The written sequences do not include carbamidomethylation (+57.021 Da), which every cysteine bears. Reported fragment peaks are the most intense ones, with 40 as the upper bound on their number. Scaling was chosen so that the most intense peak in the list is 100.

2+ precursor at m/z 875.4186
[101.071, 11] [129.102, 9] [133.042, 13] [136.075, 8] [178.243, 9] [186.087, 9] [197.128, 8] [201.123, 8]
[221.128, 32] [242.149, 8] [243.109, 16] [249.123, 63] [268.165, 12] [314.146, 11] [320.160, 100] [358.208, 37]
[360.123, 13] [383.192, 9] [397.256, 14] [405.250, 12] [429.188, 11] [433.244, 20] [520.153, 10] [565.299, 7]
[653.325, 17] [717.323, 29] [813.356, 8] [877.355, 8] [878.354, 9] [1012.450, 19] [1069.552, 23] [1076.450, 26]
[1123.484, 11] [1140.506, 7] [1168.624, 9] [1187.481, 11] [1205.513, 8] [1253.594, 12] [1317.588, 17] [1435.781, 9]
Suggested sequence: TFAIIQAQCPM[Oxidation]DPNK (prob. 99%)
Mods: oxidation on M11; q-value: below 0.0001; Neutral mass: 1748.823 Da
Labelled peaks: 358.208 is y3, 717.323 is y6, 877.355 is y7, 1076.450 is y9, 1317.588 is y11, 249.123 is b2, 320.160 is b3, 433.244 is b4, 129.102 is y1-H2O, 653.325 is y6-CH4SO, 813.356 is y7-CH4SO, 1012.450 is y9-CH4SO, 1140.506 is y10-CH4SO, 1187.481 is y10-NH3, 1253.594 is y11-CH4SO, 221.128 is a2, 405.250 is a4, 242.149 is internal IQ, 360.123 is internal PM[Oxidation]D, 520.153 is internal CPM[Oxidation]D, 101.071 is imm Q, 133.042 is imm C(cam), 878.354 is y7 isotope
Likely interfering peptide: ANQPVAVSYAGSVTASVK (2+), giving 186.087 is b2, 314.146 is b3, 1069.552 is y11, 1168.624 is y12, 1435.781 is y15

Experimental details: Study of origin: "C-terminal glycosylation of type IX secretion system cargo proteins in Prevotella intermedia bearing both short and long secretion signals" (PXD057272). In terms of species, the sample is from Prevotella intermedia ATCC 25611 = DSM 20706. Experimental condition: strain: ATCC 25611; medium: brain-heart infusion and tryptic soy broth with hemin, vitamin K and cysteine; time: 24 h growth. Proteins were cut into peptides with trypsin. What were the spectra measured on? Orbitrap Fusion Lumos.